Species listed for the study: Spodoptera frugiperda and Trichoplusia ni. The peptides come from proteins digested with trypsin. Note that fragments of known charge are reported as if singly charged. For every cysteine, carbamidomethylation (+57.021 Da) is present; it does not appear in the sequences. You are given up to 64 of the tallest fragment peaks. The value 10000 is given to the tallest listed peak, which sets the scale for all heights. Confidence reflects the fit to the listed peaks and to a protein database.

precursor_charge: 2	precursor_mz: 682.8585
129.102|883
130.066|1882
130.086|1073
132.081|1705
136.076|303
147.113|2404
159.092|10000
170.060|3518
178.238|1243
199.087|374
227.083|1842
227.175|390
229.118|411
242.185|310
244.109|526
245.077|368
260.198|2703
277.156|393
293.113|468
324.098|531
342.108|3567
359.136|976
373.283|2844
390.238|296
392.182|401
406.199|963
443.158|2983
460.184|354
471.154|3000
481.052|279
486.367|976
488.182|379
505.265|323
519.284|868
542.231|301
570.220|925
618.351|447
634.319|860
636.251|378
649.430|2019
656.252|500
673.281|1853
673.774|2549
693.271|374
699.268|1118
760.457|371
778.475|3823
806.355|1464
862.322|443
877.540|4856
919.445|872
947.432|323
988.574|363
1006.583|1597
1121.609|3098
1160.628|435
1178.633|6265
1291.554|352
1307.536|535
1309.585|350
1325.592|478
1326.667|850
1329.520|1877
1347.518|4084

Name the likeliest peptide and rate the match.
#1 WGDEVEYIIIK: high

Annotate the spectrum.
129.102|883 y1-H2O
130.066|1882 ?
130.086|1073 y1-NH3
132.081|1705 ?
136.076|303 imm(Y)
147.113|2404 y1
159.092|10000 imm(W)
170.060|3518 ?
178.238|1243 ?
199.087|374 ?
227.083|1842 ?
227.175|390 internal II
229.118|411 internal EV
242.185|310 y2-H2O
244.109|526 b2
245.077|368 internal DE
260.198|2703 y2
277.156|393 internal YI
293.113|468 internal EY
324.098|531 ?
342.108|3567 ?
359.136|976 b3
373.283|2844 y3
390.238|296 internal YII
392.182|401 internal VEY
406.199|963 internal EYI
443.158|2983 ?
460.184|354 a4
471.154|3000 ?
481.052|279 ?
486.367|976 y4
488.182|379 b4
505.265|323 internal VEYI
519.284|868 internal EYII
542.231|301 ?
570.220|925 ?
618.351|447 ?
634.319|860 ?
636.251|378 ?
649.430|2019 y5
656.252|500 ?
673.281|1853 ?
673.774|2549 ?
693.271|374 ?
699.268|1118 ?
760.457|371 y6-H2O
778.475|3823 y6
806.355|1464 ?
862.322|443 ?
877.540|4856 y7
919.445|872 ?
947.432|323 ?
988.574|363 y8-H2O
1006.583|1597 y8
1121.609|3098 y9
1160.628|435 y10-H2O
1178.633|6265 y10
1291.554|352 ?
1307.536|535 ?
1309.585|350 ?
1325.592|478 ?
1326.667|850 ?
1329.520|1877 ?
1347.518|4084 ?

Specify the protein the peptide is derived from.
Glutamate--cysteine ligase (LOC113492726, A0A7E5VCZ2, Trichoplusia ni), residues 81 to 91.